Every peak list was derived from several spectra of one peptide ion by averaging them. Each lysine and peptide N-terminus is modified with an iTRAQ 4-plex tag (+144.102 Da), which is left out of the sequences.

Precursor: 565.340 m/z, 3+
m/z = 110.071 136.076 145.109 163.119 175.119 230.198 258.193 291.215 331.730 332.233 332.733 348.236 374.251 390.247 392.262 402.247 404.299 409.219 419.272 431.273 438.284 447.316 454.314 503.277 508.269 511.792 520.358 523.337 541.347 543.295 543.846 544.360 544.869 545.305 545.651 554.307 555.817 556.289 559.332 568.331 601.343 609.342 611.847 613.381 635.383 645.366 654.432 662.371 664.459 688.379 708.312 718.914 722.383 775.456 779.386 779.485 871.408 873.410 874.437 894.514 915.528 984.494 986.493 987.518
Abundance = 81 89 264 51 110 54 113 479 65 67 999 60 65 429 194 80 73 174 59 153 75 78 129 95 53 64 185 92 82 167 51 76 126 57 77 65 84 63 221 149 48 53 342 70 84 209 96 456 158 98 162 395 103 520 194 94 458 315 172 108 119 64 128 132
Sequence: LLTSLQDDKTK
Confidence: 0.99
Close rivals: -
Elemental formula: C66[13C]9H132N17[15N]3O23
Share of listed intensity explained: 50%
Bond coverage: 10 of 10
Stretches of unproven order: none
Annotated peaks: y1 291.215; y2 392.262; y3 664.459; y3++ 332.733; y4 779.485; y4++ 390.247; y5 894.514; y6++ 511.792; y7++ 568.331; y8++ 611.847; y9++ 662.371; y10++ 718.914; b1 258.193; b7 915.528; y2-H2O 374.251; y6-NH3++ 503.277; b3-H2O 454.314; b4-H2O 541.347; b5-H2O 654.432; a1 230.198; precursor-H2O+++ 559.332; whole tag 145.109

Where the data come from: The sample under study is from Plasmodium falciparum. Fragmentation was done with HCD.